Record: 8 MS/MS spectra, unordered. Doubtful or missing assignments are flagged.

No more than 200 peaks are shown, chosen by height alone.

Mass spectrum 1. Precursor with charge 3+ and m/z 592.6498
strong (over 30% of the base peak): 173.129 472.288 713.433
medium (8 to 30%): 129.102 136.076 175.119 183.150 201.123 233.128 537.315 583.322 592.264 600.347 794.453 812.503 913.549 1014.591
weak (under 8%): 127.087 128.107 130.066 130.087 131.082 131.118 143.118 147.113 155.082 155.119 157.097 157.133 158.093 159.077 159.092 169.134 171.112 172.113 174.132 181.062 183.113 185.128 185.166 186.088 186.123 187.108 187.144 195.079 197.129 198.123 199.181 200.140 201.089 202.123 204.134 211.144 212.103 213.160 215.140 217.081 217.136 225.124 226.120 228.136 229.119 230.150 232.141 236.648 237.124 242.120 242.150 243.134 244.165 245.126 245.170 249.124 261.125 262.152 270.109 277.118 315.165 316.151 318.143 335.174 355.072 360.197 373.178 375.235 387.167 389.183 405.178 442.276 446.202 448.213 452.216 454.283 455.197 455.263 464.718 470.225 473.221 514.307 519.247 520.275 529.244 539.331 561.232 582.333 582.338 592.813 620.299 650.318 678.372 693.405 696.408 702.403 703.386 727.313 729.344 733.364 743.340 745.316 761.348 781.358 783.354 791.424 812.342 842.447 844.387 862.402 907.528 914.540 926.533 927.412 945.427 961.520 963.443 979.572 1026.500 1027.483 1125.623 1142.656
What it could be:
* SLDGPYQTTVLQPISR selected as M+1 [0.99]
Mods: none
Molecular formula: C78H127N21O26
Matched intensity: 67%
Order taken from the database: S1-L2, G4-P5
Annotated peaks: 175.119 -> y1; 262.152 -> y2; 375.235 -> y3; 472.288 -> y4; 236.648 -> y4^2; 600.347 -> y5; 713.433 -> y6; 812.503 -> y7; 913.549 -> y8; 1014.591 -> y9; 1142.656 -> y10; 201.123 -> b2; 316.151 -> b3; 470.225 -> b5; 761.348 -> b7; 862.402 -> b8; 963.443 -> b9; 158.093 -> y1-NH3; 245.126 -> y2-NH3; 454.283 -> y4-H2O; 455.263 -> y4-NH3; 228.136 -> y4-NH3^2; 582.338 -> y5-H2O; 583.322 -> y5-NH3; 696.408 -> y6-NH3; 1125.623 -> y10-NH3; 183.113 -> b2-H2O; 452.216 -> b5-H2O; 743.340 -> b7-H2O; 844.387 -> b8-H2O; 945.427 -> b9-H2O; 173.129 -> a2; 127.087 -> int(GP-CO); 155.082 -> int(GP); 183.150 -> int(PI-CO); 185.166 -> int(VL-CO); 198.123 -> int(QP-CO); 211.144 -> int(PI); 213.160 -> int(VL); 226.120 -> int(QP); 229.119 -> int(LD); 233.128 -> int(PY-CO); 242.150 -> int(LQ); 261.125 -> int(PY); 270.109 -> int(DGP); 318.143 -> int(GPY); 389.183 -> int(PYQ); 446.202 -> int(GPYQ); 136.076 -> immonium Y; 174.132 -> a2 iso1

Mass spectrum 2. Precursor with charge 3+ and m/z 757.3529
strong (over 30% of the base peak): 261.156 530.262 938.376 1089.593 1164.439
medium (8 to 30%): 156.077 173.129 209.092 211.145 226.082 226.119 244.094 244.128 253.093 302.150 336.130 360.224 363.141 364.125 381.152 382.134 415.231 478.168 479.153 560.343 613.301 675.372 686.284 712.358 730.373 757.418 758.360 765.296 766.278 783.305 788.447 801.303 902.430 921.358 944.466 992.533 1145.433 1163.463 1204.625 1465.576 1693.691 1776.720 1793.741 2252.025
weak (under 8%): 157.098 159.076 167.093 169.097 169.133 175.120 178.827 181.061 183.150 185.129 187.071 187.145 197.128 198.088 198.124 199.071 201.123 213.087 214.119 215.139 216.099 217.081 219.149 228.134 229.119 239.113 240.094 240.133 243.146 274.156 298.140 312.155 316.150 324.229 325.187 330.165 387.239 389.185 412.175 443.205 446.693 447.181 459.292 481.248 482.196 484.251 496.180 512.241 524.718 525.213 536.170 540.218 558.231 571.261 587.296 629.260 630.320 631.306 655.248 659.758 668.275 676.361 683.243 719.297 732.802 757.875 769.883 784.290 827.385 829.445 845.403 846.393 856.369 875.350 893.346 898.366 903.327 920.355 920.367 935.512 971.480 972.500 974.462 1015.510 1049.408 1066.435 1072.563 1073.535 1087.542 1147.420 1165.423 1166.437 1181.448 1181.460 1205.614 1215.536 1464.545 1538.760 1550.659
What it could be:
* QDHN(deam)GFTHQDPGFLDTVVNK [0.99]
Mods: deamidation on N4
Molecular formula: C99H144N28O34
Matched intensity: 62%
Order taken from the database: Q1-D2, G5-T7, N19-K20
Annotated peaks: 261.156 -> y2; 360.224 -> y3; 459.292 -> y4; 560.343 -> y5; 675.372 -> y6; 788.447 -> y7; 935.512 -> y8; 992.533 -> y9; 1089.593 -> y10; 1204.625 -> y11; 244.094 -> b2; 381.152 -> b3; 496.180 -> b4; 801.303 -> b7; 938.376 -> b8; 1066.435 -> b9; 1181.460 -> b10; 668.275 -> b12^2; 243.146 -> y2-H2O; 244.128 -> y2-NH3; 1072.563 -> y10-NH3; 226.082 -> b2-H2O; 363.141 -> b3-H2O; 364.125 -> b3-NH3; 478.168 -> b4-H2O; 479.153 -> b4-NH3; 536.170 -> b5-NH3; 683.243 -> b6-NH3; 783.305 -> b7-H2O; 784.290 -> b7-NH3; 920.367 -> b8-H2O; 921.358 -> b8-NH3; 1049.408 -> b9-NH3; 524.718 -> b9-H2O^2; 525.213 -> b9-NH3^2; 1163.463 -> b10-H2O; 1164.439 -> b10-NH3; 659.758 -> b12-NH3^2; 1465.576 -> b13-NH3; 732.802 -> b13-H2O^2; 1693.691 -> b15-NH3; 1793.741 -> b16-H2O; 216.099 -> a2; 173.129 -> int(TV-CO); 199.071 -> int(DT-H2O); 201.123 -> int(TV); 213.087 -> int(DP); 214.119 -> int(VN); 217.081 -> int(DT); 229.119 -> int(LD); 239.113 -> int(TH); 253.093 -> int(DH); 298.140 -> int(DTV-H2O); 302.150 -> int(PGF); 312.155 -> int(LDT-H2O); 316.150 -> int(DTV); 330.165 -> int(LDT); 415.231 -> int(PGFL); 443.205 -> int(GFTH); 482.196 -> int(THQD); 530.262 -> int(PGFLD); 631.306 -> int(PGFLDT)

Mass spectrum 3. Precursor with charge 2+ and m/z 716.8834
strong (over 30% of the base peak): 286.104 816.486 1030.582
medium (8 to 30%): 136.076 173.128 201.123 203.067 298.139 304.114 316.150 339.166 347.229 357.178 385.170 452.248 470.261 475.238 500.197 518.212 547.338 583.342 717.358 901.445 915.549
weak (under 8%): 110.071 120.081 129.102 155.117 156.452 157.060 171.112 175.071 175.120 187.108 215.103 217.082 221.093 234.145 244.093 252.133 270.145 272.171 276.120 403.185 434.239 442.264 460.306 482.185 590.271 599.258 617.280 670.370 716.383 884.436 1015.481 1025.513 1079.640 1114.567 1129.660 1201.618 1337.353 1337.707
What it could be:
* SDTVDVPTASIISK [0.99]
Mods: none
Molecular formula: C61H105N15O24
Matched intensity: 73%
Order taken from the database: S1-D2, P7-A9, S13-K14
Annotated peaks: 234.145 -> y2; 347.229 -> y3; 460.306 -> y4; 547.338 -> y5; 816.486 -> y8; 915.549 -> y9; 1030.582 -> y10; 1129.660 -> y11; 203.067 -> b2; 304.114 -> b3; 403.185 -> b4; 518.212 -> b5; 617.280 -> b6; 129.102 -> y1-H2O; 286.104 -> b3-H2O; 385.170 -> b4-H2O; 500.197 -> b5-H2O; 599.258 -> b6-H2O; 175.071 -> a2; 276.120 -> a3; 173.128 -> int(TV-CO); 187.108 -> int(VD-CO); 201.123 -> int(TV); 215.103 -> int(VD); 217.082 -> int(DT); 252.133 -> int(PTA-H2O); 270.145 -> int(PTA); 298.139 -> int(DTV-H2O); 316.150 -> int(DTV); 357.178 -> int(PTAS); 470.261 -> int(PTASI)

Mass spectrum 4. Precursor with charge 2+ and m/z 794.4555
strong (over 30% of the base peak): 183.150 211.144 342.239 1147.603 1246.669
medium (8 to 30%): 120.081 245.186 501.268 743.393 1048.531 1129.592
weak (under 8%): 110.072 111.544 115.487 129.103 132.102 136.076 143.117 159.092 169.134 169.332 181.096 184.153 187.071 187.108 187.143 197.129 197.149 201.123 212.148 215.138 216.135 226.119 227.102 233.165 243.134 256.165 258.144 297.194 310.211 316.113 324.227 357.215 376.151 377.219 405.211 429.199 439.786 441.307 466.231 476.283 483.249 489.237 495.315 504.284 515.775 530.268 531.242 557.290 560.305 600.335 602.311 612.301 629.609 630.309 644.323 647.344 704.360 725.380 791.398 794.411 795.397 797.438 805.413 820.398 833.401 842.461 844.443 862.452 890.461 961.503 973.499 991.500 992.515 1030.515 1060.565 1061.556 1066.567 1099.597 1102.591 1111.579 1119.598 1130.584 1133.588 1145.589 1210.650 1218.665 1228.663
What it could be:
* SKGEELFTGVVPILV [0.80]
* something unlisted [0.20]
Annotated peaks: 441.307 -> y4; 216.135 -> b2; 531.242 -> b5; 644.323 -> b6; 791.398 -> b7; 1048.531 -> b10; 1147.603 -> b11; 466.231 -> b9-H2O^2; 1030.515 -> b10-H2O; 1129.592 -> b11-H2O; 1119.598 -> a11; 120.081 -> immonium F

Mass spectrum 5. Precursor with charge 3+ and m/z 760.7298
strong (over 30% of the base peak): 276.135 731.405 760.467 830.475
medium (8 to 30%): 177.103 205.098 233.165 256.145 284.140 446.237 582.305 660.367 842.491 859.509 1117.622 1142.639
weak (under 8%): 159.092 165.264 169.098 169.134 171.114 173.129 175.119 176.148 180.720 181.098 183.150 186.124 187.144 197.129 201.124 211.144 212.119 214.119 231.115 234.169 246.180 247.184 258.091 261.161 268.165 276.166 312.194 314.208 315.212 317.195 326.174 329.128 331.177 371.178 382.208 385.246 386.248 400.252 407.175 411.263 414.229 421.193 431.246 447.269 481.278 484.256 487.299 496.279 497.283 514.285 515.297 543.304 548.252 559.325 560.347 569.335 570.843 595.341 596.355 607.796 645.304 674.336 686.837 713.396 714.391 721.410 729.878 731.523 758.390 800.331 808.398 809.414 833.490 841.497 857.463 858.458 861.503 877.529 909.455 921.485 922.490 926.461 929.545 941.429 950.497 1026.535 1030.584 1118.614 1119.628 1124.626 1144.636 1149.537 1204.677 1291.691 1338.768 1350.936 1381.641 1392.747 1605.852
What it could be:
* GFAMPAVNVTSSSTVVATLEAAR selected as M+1 [0.99]
Mods: none
Molecular formula: C98H163N27O33S
Matched intensity: 40%
Order taken from the database: G1-F2, P5-V7, N8-V9
Annotated peaks: 175.119 -> y1; 317.195 -> y3; 446.237 -> y4; 559.325 -> y5; 660.367 -> y6; 731.405 -> y7; 830.475 -> y8; 929.545 -> y9; 1030.584 -> y10; 1117.622 -> y11; 1291.691 -> y13; 1392.747 -> y14; 1605.852 -> y16; 205.098 -> b2; 276.135 -> b3; 407.175 -> b4; 674.336 -> b7; 713.396 -> y7-H2O; 177.103 -> a2; 169.098 -> int(PA); 171.114 -> int(AV); 173.129 -> int(VT-CO); 186.124 -> int(VN-CO); 201.124 -> int(VT); 214.119 -> int(VN); 268.165 -> int(PAV); 371.178 -> int(AMPA); 382.208 -> int(PAVN); 385.246 -> int(VATL); 481.278 -> int(PAVNV)

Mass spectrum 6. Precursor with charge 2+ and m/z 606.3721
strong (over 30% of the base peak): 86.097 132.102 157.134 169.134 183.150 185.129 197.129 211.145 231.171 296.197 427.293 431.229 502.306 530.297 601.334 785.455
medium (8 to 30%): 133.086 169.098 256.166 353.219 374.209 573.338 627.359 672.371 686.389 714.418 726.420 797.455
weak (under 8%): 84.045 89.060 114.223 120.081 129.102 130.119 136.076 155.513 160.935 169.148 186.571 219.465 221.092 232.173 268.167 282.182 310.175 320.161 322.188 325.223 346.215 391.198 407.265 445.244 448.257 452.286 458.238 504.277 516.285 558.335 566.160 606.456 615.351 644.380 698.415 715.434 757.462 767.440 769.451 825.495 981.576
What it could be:
* AIAPIYGVPVVL [0.99]
Mods: none
Molecular formula: C60H98N12O14
Matched intensity: 74%
Order taken from the database: A1-I2, I5-G7, P9-V10
Annotated peaks: 132.102 -> y1; 231.171 -> y2; 427.293 -> y4; 185.129 -> b2; 256.166 -> b3; 353.219 -> b4; 686.389 -> b7; 785.455 -> b8; 981.576 -> b10; 767.440 -> b8-H2O; 157.134 -> a2; 325.223 -> a4; 757.462 -> a8; 169.098 -> int(AP); 169.134 -> int(VP-CO); 183.150 -> int(PI-CO); 197.129 -> int(VP); 211.145 -> int(PI); 221.092 -> int(YG); 282.182 -> int(IAP); 296.197 -> int(VPV); 320.161 -> int(YGV); 374.209 -> int(PIY); 431.229 -> int(PIYG); 445.244 -> int(APIY); 530.297 -> int(PIYGV); 86.097 -> immonium L/I; 136.076 -> immonium Y; 232.173 -> y2 iso1

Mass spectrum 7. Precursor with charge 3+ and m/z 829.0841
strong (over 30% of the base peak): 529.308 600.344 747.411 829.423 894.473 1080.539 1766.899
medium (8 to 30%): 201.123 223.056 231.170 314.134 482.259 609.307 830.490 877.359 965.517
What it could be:
* FAGPWLAGADFTAVDAFFAPVASR selected as M+1 [0.90]
Mods: none
Molecular formula: C119H166N28O31
Matched intensity: 51%
Order taken from the database: F1-V14, P20-R24
Annotated peaks: 529.308 -> y5; 600.344 -> y6; 747.411 -> y7; 894.473 -> y8; 965.517 -> y9; 1080.539 -> y10

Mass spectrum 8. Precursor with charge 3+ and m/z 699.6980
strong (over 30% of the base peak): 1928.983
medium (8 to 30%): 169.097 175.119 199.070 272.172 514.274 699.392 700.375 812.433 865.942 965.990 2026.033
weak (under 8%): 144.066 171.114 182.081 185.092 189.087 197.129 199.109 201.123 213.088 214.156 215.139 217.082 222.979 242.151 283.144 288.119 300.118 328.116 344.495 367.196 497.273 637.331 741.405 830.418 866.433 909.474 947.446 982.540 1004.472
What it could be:
* APPTAAESASPIGIANLPNQR with a sodium ion in place of a proton (+21.982 Da) (unlocalised) [0.40]
* something unlisted [0.60]
Annotated peaks: 175.119 -> y1; 514.274 -> y4; 741.405 -> y6; 812.433 -> y7; 982.540 -> y9; 830.418 -> y16^2; 865.942 -> y17^2; 1928.983 -> y19; 2026.033 -> y20; 169.097 -> b2; 367.196 -> b4; 171.114 -> int(IG); 185.092 -> int(SP); 199.109 -> int(PT); 242.151 -> int(GIA)

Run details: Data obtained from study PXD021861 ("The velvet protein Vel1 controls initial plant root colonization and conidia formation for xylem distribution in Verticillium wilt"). Source organism: Verticillium dahliae JR2. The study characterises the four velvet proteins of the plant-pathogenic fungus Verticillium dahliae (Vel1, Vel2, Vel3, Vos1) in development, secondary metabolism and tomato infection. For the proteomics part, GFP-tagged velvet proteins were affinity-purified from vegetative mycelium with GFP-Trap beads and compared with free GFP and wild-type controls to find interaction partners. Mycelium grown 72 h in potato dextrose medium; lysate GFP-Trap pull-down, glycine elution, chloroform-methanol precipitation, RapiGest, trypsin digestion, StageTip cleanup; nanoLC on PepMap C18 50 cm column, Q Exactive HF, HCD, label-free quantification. The sample was digested using trypsin. What were the spectra measured on? Q Exactive HF. These are deconvoluted peaks, so an ion of higher charge, the precursor included, can appear at its 1+ m/z.